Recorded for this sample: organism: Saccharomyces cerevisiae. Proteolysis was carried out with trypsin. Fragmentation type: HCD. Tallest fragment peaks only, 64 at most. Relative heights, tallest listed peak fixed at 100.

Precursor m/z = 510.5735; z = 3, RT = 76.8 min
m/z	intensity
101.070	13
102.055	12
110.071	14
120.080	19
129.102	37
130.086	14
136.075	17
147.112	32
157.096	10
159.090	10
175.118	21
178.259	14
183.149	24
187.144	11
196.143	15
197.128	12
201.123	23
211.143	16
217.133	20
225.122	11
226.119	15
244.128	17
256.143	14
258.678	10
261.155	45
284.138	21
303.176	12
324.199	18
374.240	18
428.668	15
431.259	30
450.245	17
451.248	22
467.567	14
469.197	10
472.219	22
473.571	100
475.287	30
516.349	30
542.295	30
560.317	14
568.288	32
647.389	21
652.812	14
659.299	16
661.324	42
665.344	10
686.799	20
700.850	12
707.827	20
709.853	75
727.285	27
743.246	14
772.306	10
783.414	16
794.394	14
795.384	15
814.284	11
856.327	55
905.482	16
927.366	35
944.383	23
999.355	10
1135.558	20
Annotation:
mz,ion
856.33,b7
261.16,y2
129.10,y1-H2O
927.37,b8
147.11,y1
475.29,y4
727.29,b6
183.15,a2
120.08,F immonium
374.24,y3
244.13,y2-NH3
211.14,b2
743.25,int. PFESE[Cation:Al]E
130.09,y1-NH3
101.07,Q immonium
102.06,E immonium
Shortlist:
1. LPFESEEAQTLNK, carrying an aluminium ion in place of three protons (+23.958 Da) at an undetermined site (strong, 90%)
Measured neutral mass: 1528.699 Da